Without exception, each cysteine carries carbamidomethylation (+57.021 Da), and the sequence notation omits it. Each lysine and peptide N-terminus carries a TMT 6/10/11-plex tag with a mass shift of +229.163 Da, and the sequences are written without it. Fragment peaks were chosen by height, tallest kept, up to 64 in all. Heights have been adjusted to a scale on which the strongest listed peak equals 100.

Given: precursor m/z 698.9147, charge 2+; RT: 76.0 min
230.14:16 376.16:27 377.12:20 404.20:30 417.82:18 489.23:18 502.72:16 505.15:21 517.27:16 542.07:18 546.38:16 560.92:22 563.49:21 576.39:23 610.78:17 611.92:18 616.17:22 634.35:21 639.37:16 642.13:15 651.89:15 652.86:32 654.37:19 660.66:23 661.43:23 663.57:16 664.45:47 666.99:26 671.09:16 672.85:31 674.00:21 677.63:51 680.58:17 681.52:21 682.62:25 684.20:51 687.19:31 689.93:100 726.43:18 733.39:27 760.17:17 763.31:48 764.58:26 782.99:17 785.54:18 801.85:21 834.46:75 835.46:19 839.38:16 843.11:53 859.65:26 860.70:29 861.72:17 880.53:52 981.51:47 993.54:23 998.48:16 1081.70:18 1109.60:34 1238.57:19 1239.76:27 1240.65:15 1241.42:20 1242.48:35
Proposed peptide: SSLFVAFQLR
Conf.: almost certain, 99%
Molecular formula: C63[13C]4H106N15[15N]O16; Intensity explained: 34%; Cleavages seen: 7 of 9; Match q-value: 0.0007; Protein match: Propionyl-CoA carboxylase alpha chain, mitochondrial (PCCA, P05165); Species: Homo sapiens; Measured neutral mass: 1395.815 Da
Explained peaks:
689.93: precursor-H2O++
834.46: b6
880.53: y7
763.31: b5
981.51: b7
664.45: b4
1109.60: b8
404.20: b2
376.16: a2
733.39: y6
993.54: y8
634.35: y5
835.46: b6 isotope
489.23: a3
517.27: b3

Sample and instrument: Species of origin: Homo sapiens. The sample was digested using trypsin. The fragments were produced by CID. Expect fragment mass errors of up to 0.5 m/z.